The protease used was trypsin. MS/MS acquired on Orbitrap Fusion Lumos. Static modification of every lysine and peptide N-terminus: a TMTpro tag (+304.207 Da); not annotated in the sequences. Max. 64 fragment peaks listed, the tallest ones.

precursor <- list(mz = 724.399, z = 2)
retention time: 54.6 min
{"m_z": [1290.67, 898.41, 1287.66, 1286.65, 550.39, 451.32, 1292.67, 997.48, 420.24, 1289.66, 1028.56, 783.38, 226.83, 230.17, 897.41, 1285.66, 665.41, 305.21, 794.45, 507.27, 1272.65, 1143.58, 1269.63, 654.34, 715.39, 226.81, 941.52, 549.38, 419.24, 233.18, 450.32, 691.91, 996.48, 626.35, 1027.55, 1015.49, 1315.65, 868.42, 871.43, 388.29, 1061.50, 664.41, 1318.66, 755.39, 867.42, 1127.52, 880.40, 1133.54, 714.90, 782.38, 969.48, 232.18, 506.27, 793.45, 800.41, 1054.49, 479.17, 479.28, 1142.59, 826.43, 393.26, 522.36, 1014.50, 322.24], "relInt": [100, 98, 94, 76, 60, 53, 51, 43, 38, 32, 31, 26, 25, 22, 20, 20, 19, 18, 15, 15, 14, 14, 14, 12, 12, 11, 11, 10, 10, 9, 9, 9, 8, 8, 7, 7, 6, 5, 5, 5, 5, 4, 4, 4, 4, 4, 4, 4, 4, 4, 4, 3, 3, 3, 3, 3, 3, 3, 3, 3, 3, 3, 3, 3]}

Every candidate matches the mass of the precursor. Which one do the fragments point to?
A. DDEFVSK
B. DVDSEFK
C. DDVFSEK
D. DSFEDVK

D, DSFEDVK.

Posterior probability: 99%
Assignments: 898.41 b5 | 550.39 y2 | 451.32 y1 | 997.48 b6 | 420.24 b1 | 1028.56 y6 | 783.38 b4 | 665.41 y3 | 305.21 whole tag | 794.45 y4 | 507.27 b2 | 654.34 b3 | 715.39 precursor-H2O++ | 941.52 y5 | 626.35 a3 | 755.39 a4 | 880.40 b5-H2O | 969.48 a6 | 506.27 y6-NH3++ | 479.17 SFED internal | 479.28 a2